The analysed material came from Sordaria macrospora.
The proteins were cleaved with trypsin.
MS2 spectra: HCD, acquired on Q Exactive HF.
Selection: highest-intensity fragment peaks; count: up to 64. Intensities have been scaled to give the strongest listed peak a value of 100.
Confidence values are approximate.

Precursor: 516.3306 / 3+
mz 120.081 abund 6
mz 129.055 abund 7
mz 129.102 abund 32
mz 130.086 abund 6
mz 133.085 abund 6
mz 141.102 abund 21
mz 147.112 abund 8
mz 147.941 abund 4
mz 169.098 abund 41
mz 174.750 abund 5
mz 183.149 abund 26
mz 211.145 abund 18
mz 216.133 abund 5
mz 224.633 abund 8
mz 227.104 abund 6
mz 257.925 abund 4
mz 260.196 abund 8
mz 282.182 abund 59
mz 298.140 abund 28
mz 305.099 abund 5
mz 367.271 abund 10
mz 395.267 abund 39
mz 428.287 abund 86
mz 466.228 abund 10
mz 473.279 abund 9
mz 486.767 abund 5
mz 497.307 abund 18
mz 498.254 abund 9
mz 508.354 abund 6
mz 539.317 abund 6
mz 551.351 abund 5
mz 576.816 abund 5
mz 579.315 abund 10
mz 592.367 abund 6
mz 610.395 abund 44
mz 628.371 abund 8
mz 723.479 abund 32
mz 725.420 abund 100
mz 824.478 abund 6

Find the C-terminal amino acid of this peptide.
Residue: lysine (K).

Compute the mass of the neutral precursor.
1545.970 Da, which is the difference m/z − 1.00728 multiplied by 3.

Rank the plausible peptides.
* SKPIAIIVPAEPALK | 90%

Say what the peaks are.
725.420 y7
428.287 y4
282.182 internal PIA
610.395 b6
169.098 internal PA
395.267 internal PIAI
129.102 y1-H2O
723.479 b7
298.140 internal PAE
183.149 internal PI-CO
141.102 internal PA-CO
211.145 internal PI
497.307 b5
579.315 internal PAEPAL
466.228 internal PAEPA
628.371 y6
260.196 y2
147.112 y1
824.478 y8
130.086 y1-NH3
227.104 internal EP
539.317 y5-H2O
216.133 b2